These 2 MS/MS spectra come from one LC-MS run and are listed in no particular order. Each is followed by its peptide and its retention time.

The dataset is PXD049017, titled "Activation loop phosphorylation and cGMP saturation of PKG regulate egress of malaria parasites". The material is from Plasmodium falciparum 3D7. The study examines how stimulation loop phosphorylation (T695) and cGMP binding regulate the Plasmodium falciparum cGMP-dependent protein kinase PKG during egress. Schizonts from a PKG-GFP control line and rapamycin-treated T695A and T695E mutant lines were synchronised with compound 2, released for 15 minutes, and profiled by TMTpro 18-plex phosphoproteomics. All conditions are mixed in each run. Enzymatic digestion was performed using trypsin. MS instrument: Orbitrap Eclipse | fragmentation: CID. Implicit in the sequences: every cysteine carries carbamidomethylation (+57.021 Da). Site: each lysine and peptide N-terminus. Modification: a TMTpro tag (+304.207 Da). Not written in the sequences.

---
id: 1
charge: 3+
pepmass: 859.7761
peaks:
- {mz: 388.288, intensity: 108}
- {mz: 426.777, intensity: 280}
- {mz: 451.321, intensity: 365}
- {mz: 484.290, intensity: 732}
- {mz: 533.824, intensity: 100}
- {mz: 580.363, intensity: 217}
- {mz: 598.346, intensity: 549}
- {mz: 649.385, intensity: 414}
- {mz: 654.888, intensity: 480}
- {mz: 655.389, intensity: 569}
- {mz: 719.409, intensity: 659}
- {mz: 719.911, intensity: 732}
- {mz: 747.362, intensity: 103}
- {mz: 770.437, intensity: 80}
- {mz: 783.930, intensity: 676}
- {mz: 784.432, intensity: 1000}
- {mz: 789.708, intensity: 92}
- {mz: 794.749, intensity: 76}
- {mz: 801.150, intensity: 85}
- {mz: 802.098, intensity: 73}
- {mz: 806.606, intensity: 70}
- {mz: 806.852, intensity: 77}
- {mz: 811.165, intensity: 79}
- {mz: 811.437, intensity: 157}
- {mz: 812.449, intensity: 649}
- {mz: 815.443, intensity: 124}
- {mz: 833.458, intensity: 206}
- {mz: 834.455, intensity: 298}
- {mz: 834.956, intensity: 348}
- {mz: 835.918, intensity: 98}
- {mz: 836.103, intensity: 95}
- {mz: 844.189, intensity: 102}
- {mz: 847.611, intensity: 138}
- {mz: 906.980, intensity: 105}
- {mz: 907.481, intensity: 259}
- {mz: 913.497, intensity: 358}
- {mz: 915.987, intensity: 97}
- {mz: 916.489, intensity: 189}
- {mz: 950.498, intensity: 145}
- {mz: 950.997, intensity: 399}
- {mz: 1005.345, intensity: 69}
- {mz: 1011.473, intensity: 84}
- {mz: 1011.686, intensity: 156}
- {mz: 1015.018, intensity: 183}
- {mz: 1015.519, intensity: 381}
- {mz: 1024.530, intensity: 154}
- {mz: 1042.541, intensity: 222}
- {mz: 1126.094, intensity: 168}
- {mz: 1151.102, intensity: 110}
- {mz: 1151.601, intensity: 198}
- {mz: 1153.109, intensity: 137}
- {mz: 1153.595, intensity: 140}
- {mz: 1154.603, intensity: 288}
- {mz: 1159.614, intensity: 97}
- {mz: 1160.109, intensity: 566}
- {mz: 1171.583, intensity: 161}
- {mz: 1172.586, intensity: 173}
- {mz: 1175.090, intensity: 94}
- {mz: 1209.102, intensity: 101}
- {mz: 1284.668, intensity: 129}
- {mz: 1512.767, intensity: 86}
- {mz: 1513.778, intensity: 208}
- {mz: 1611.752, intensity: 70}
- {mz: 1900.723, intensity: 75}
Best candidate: KDDVEIEETYS(ph)EK
Match confidence: confident, 99%
Identified fragments: 784.43 -> b8^2+ 13C, 719.91 -> b7^2+ 13C, 484.29 -> b3^2+, 783.93 -> b8^2+, 719.41 -> b7^2+, 812.45 -> y4-H3PO4, 655.39 -> b6^2+ 13C, 598.35 -> b5^2+, 654.89 -> b6^2+, 649.39 -> y3-H3PO4, 1015.52 -> b12-H3PO4^2+ 13C, 451.32 -> y1, 913.50 -> y5-H3PO4, 834.96 -> b9^2+ 13C, 834.46 -> b9^2+, 426.78 -> b2^2+, 907.48 -> b10-NH3^2+, 1042.54 -> y6-H3PO4, 580.36 -> y2, 916.49 -> b10^2+ 13C, 1015.02 -> b12-H3PO4^2+, 1172.59 -> y7-H3PO4 13C, 1171.58 -> y7-H3PO4, 950.50 -> b11-H3PO4^2+, 1284.67 -> y8-H3PO4, 906.98 -> b10-H2O^2+, 747.36 -> y3, 533.82 -> b4^2+, 915.99 -> b10^2+, 1512.77 -> y10-H3PO4, 1011.47 -> y5
Recorded at 81.5 min

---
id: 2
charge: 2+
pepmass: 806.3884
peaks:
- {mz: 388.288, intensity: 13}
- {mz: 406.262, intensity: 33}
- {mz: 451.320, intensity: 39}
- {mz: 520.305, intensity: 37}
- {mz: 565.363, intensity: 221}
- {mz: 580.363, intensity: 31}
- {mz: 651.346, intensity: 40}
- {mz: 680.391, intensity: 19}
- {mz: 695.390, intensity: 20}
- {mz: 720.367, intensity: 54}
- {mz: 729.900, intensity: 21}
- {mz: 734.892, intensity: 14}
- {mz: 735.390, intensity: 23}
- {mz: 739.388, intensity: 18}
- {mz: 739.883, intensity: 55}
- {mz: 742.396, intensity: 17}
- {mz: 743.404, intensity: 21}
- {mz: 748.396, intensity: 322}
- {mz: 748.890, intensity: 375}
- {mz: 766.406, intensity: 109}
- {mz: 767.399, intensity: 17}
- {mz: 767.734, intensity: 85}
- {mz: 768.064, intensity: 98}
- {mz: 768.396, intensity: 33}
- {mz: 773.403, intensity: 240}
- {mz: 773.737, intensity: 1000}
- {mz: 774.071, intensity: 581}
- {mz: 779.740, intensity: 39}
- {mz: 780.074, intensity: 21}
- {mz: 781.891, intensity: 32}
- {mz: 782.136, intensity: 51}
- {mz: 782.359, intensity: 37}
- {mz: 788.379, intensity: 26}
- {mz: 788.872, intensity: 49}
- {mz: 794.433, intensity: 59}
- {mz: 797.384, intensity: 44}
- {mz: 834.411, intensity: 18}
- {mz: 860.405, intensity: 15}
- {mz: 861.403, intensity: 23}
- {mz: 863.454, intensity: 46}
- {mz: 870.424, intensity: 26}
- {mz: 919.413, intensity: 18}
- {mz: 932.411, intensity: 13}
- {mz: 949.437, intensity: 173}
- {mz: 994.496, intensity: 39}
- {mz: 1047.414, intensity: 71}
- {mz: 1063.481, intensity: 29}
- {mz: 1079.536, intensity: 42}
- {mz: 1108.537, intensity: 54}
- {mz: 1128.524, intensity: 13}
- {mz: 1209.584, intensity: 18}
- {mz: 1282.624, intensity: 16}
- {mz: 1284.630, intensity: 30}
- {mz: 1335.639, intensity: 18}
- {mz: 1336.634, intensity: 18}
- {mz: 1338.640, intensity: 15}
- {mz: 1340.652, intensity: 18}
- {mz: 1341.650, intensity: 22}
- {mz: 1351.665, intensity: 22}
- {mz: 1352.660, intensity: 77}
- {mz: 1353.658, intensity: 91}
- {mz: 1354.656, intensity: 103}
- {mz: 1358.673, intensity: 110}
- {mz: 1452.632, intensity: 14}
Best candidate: TNMS(ph)NDNK
Match confidence: confident, 99%
Identified fragments: 565.36 -> y2, 949.44 -> b6-H3PO4, 1047.41 -> b6, 794.43 -> y4, 720.37 -> b4-H3PO4, 1108.54 -> y7-H3PO4, 863.45 -> y5-H3PO4, 797.38 -> parent-H2O^2+, 651.35 -> b3, 451.32 -> y1, 994.50 -> y6-H3PO4, 520.31 -> b2, 406.26 -> b1, 1063.48 -> b7-H3PO4, 680.39 -> y3, 834.41 -> b5-H3PO4
Recorded at 35.9 min